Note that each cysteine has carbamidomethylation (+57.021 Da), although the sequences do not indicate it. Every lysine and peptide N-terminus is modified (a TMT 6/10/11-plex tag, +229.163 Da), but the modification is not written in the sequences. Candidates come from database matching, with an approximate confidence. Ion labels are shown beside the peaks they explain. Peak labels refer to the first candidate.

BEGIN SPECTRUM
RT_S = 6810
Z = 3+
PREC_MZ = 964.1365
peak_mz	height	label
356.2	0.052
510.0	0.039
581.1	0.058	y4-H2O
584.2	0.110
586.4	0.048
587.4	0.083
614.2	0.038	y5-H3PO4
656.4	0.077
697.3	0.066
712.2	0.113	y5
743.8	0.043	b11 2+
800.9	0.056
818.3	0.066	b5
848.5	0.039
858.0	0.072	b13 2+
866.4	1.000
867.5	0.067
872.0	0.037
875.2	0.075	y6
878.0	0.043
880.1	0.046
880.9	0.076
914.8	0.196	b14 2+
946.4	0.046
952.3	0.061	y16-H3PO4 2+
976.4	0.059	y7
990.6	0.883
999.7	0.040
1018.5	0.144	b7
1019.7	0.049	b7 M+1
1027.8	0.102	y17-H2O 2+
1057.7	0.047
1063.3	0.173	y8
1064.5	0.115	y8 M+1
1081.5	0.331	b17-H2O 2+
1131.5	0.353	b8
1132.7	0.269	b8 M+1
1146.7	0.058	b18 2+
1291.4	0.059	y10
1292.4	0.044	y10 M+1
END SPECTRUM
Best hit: FEVNVAELPEEIDISTYIEQS[Phospho]R
Estimated confidence: 85%
Elemental formula: C122[13C]4H198N28[15N]O46P; Calculated mass: 2889.3888 Da; Precursor error: -0.4 ppm; Intensity explained: 46%; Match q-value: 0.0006; Source protein: ATP-dependent RNA helicase DDX39A (DDX39A, O00148); Protein positions: 406-427; Species: Homo sapiens

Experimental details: Sample source (organism): Homo sapiens. Recorded for this sample: strain: HEK293T; material: cells; extract: phosphopeptide enrichment (Fe-NTA); fraction: 6. Proteins were subjected to digestion with trypsin. Measured on Orbitrap Fusion Lumos (CID). Low-resolution MS/MS; allow 0.5 m/z on fragment masses.